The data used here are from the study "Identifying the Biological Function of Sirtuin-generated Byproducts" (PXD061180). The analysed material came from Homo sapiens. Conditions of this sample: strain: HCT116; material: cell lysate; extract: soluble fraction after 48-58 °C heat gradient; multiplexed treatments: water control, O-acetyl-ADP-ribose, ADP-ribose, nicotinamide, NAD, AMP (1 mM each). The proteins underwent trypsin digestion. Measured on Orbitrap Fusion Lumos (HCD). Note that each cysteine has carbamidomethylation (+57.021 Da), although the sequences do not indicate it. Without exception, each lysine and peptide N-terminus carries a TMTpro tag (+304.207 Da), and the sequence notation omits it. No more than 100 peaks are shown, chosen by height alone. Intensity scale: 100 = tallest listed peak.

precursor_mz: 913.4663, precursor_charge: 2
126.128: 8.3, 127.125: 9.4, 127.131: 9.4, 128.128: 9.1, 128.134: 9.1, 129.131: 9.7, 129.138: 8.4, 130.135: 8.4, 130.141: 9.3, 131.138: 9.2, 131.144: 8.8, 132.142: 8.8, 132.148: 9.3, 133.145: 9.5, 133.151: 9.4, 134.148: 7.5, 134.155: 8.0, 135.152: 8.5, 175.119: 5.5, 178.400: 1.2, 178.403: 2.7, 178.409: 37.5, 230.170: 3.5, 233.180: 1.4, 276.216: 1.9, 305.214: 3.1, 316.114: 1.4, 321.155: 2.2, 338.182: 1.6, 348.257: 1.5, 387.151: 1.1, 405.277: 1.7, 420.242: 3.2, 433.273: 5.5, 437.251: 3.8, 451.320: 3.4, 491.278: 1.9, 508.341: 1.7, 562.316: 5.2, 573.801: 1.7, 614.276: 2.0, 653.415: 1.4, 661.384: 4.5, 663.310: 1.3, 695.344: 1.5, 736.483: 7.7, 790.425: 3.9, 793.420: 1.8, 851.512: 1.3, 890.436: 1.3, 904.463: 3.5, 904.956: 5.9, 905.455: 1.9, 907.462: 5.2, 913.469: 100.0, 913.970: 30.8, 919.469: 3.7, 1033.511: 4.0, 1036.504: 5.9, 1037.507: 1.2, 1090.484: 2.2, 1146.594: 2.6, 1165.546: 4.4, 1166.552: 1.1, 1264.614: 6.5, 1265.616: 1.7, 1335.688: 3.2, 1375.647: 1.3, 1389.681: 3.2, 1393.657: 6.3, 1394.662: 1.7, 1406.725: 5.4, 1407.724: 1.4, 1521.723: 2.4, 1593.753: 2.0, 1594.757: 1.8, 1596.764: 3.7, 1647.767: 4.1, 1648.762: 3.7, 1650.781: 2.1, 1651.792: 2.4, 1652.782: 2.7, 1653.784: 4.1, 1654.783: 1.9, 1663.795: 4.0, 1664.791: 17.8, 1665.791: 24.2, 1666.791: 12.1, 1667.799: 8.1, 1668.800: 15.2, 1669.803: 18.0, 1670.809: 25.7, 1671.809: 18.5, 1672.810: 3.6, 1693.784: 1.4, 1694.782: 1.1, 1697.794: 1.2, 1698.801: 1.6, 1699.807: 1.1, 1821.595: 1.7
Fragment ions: y_1 +R 175.119; y_2 +Y 338.182; y_3 +V 437.251; y_6 +LNE 793.420; y_7 +N 907.462; y_8 +E 1036.504; y_9 +E 1165.546; y_10 +V 1264.614; y_11 +E 1393.657; b_1 +Q 433.273; b_2 +E 562.316; b_3 +V 661.384; b_4 +E 790.425; b_5 +E 919.469; b_6 +N 1033.511; b_7 +L 1146.594; b_9 +NE 1389.681; y_2-17 321.155; y_5-17 663.310; y_7-17 890.436; y_11-18 1375.647; a_1 405.277; prec-18^2 904.463; prec-17^2 904.956; prec^2 913.469; intact tag 305.214; tag reporter 126.128; tag reporter 127.125; tag reporter 127.131; tag reporter 128.128; tag reporter 128.134; tag reporter 129.131; tag reporter 129.138; tag reporter 130.135; tag reporter 130.141; tag reporter 131.138; tag reporter 131.144; tag reporter 132.142; tag reporter 132.148; tag reporter 133.145; tag reporter 133.151; tag reporter 134.148; tag reporter 134.155; tag reporter 135.152; prec-17^2 M+1 905.455; prec^2 M+1 913.970; y_8 M+1 1037.507; y_9 M+1 1166.552; y_10 M+1 1265.616; y_11 M+1 1394.662
Rank 1: QEVEENLNEVYR, almost certain
Formula: C72[13C]7H125N19[15N]2O28
Theoretical neutral mass: 1824.9178 Da
Precursor error: +0.1 ppm
Matched intensity: 59%
Observed mass: 1824.918 Da